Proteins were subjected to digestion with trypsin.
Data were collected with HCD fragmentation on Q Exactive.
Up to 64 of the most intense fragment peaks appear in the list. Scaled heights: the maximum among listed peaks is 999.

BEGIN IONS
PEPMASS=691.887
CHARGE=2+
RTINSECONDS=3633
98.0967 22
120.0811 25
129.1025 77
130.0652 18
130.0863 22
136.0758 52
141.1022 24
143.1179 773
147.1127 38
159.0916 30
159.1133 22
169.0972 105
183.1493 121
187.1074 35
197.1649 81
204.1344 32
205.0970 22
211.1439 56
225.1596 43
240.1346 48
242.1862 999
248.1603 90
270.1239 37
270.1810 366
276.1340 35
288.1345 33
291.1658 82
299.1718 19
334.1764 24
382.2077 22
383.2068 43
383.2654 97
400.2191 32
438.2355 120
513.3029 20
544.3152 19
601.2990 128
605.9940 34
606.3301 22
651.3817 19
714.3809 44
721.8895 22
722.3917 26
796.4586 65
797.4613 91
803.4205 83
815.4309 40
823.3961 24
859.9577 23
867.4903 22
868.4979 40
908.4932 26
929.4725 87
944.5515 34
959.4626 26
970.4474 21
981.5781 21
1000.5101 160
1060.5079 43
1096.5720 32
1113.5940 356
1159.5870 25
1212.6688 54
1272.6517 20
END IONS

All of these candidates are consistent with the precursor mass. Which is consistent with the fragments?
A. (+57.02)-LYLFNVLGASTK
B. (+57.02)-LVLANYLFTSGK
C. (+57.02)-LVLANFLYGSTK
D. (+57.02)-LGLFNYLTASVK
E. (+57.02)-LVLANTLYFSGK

Final answer: E, (+57.02)-LVLANTLYFSGK. Totals of matched b and y ions: 4 for A, 10 for B, 9 for C, 2 for D and 13 for E.

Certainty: probable, 85%
Fragment matches: 147.1127 y(1) +K, 204.1344 y(2) +G, 291.1658 y(3) +S, 438.2355 y(4) +F, 601.2990 y(5) +Y, 714.3809 y(6) +L, 815.4309 y(7) +T, 929.4725 y(8) +N, 1000.5101 y(9) +A, 1113.5940 y(10) +L, 1212.6688 y(11) +V, 270.1810 b(2) +(+57.02)-LV, 383.2654 b(3) +L, 129.1025 y(1)-H2O, 130.0863 y(1)-NH3, 187.1074 y(2)-NH3, 1096.5720 y(10)-NH3, 651.3817 b(6)-H2O, 143.1179 a(1), 242.1862 a(2), 299.1718 int LAN, 400.2191 int LANT, 120.0811 immonium F, 136.0758 immonium Y